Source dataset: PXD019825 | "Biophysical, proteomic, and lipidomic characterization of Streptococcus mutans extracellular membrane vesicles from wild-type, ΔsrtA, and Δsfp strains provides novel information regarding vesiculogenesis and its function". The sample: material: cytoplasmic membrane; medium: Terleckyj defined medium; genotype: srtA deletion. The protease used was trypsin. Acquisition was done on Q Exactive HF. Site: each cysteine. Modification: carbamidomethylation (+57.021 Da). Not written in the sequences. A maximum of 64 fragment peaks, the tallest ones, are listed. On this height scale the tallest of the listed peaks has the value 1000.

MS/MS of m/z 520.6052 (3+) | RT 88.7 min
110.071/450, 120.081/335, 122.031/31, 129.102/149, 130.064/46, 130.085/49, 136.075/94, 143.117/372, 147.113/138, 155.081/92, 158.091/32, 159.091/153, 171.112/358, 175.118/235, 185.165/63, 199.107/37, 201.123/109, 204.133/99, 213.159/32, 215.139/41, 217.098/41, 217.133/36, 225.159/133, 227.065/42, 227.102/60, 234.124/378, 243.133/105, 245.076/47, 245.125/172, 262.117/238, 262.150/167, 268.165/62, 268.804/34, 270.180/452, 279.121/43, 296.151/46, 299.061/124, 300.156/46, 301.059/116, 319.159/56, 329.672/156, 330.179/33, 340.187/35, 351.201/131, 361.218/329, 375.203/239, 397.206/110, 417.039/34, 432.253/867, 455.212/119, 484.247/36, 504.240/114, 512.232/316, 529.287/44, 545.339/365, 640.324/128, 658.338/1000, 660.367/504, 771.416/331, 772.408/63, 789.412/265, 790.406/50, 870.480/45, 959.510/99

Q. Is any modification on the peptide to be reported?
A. Modifications to report: none.

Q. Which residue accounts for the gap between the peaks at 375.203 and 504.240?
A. The spacing comes out at 129.037. That corresponds to glutamate (E), residue mass 129.043.

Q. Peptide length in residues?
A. Its length is 14 residues.

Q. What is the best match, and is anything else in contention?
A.
* NFIEPGLEDLAVSR: 99%

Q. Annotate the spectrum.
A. 432.253 = y4, 660.367 = y6, 234.124 = a2, 143.117 = internal GL-CO, 545.339 = y5, 171.112 = internal GL, 120.081 = immonium F, 361.218 = y3, 512.232 = internal PGLED, 789.412 = y7, 375.203 = b3, 262.117 = b2, 175.118 = y1, 245.125 = y2-NH3, 262.150 = y2, 504.240 = b4, 397.206 = internal IEPG, 243.133 = internal IE, 959.510 = y9, 155.081 = internal PG, 268.165 = internal PGL, 227.102 = internal EP, 245.076 = internal ED, 300.156 = internal GLE, 227.065 = internal ED-H2O, 215.139 = internal IE-CO, 199.107 = internal EP-CO, 340.187 = internal IEP, 158.091 = y1-NH3

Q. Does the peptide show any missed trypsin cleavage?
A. No missed sites.

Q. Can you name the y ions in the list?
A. y1, y2, y3, y4, y5, y6, y7 and y9.